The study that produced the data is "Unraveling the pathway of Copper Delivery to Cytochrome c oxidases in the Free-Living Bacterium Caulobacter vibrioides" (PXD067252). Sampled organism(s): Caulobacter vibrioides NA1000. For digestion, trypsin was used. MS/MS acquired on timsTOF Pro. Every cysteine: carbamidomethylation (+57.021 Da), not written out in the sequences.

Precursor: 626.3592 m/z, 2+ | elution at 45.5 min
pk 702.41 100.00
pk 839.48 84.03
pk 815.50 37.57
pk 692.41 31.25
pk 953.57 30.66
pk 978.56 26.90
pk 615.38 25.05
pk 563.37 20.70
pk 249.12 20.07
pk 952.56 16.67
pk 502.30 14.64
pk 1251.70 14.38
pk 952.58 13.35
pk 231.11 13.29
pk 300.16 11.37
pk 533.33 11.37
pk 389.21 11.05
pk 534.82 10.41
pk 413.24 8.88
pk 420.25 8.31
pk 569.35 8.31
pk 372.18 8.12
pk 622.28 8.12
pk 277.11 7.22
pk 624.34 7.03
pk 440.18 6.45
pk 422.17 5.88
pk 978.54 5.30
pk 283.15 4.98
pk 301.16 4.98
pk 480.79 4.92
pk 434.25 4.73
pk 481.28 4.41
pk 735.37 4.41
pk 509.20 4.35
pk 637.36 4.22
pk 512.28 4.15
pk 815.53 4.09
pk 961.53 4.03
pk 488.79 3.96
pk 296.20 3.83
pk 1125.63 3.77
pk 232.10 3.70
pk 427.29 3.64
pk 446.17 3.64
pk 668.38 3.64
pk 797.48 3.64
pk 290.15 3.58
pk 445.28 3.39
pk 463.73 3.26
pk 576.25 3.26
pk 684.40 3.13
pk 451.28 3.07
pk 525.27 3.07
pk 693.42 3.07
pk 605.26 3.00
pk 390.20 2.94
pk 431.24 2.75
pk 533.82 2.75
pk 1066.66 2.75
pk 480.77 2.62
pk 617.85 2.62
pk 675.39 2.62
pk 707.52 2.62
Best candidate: DALLFEIFKR (0.99)
Modifications: none; Chemical formula: C60H94N14O15; Precursor mass error: +1.2 ppm; Precursor neutral mass: 1250.704 Da
Fragment annotation: 563.37 y4, 692.41 y5, 839.48 y6, 420.25 y6++, 952.56 y7, 533.33 y8++, 300.16 b3, 413.24 b4, 675.39 y5-NH3, 617.85 precursor-NH3++